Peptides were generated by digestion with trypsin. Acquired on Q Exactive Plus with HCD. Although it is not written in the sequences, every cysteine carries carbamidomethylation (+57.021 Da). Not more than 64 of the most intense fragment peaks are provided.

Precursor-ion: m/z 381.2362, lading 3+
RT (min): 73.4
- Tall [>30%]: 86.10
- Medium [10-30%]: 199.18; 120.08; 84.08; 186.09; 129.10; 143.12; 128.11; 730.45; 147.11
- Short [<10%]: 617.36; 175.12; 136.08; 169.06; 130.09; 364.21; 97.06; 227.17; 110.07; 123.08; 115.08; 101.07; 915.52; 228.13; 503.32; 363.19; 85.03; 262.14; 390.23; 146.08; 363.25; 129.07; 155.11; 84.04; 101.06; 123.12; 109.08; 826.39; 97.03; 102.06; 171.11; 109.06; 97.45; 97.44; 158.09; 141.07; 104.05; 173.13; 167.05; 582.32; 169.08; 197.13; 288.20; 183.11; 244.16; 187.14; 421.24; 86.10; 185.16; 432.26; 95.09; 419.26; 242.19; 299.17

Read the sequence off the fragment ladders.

The 3+ precursor ion, m/z 381.2362, has neutral mass 1140.687 Da.

y series | from C-terminus | start H2O + H+ (19.018):
y1 147.11: +128.09 = K
y2 262.14: +115.03 = D
y3 390.23: +128.09 = K
y4 503.32: +113.09 = L/I
y5 617.36: +114.04 = N
y6 730.45: +113.09 = L/I
y8 915.52: +185.07 = maybe A + N, or G + Q; order not shown
From the last y ion up to MH+: 226.17 = perhaps L/I + L/I

So far the sequence reads {226.17}{185.07}LNLKDK, with masses in place of the unread parts. L = Leu or Ile.

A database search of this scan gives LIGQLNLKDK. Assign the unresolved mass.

226.17: LI, 226.168 by calculation
185.07: GQ, 185.080 by calculation
Calculated mass 1140.687 Da; observed 1140.687 Da.

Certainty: 99%
Peak identities:
84.04 imm. Q-NH3
84.08 imm. K-NH3
86.10 imm. L/I
101.07 imm. Q
129.10 y1-H2O+
130.09 y1-NH3+
143.12 internal IG-CO
147.11 y1+
158.09 internal GQ-CO
171.11 internal IG
186.09 internal GQ
199.18 a2+
227.17 b2+
228.13 internal LN
242.19 internal LK
262.14 y2+
299.17 internal IGQ
390.23 y3+
421.24 y7-NH3++
503.32 y4+
617.36 y5+
730.45 y6+
915.52 y8+